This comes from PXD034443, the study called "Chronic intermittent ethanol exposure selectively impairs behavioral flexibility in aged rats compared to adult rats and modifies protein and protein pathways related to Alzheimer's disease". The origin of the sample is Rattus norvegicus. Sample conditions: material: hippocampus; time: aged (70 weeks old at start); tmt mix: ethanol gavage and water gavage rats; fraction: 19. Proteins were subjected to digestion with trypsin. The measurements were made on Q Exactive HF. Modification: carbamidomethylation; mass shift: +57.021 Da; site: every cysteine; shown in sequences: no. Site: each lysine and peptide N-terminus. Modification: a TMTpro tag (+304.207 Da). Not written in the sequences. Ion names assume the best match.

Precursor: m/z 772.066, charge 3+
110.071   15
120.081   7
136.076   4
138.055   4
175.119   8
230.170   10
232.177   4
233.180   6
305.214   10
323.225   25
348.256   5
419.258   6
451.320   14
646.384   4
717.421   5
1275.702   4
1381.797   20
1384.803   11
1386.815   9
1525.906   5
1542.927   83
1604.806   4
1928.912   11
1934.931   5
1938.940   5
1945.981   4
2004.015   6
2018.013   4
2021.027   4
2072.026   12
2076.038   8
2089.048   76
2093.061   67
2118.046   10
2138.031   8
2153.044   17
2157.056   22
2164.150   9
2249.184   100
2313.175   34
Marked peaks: 451.320 = y1, 419.258 = b1, 646.384 = b3, 717.421 = b4, 1604.806 = y12-CH4SO, 120.081 = immonium F, 305.214 = tag ion
First choice: NVQAEEM(ox)VEFSSGLK and a sodium ion in place of a proton (+21.982 Da), position not fixed by the fragments, 0.40
Observed mass: 2313.176 Da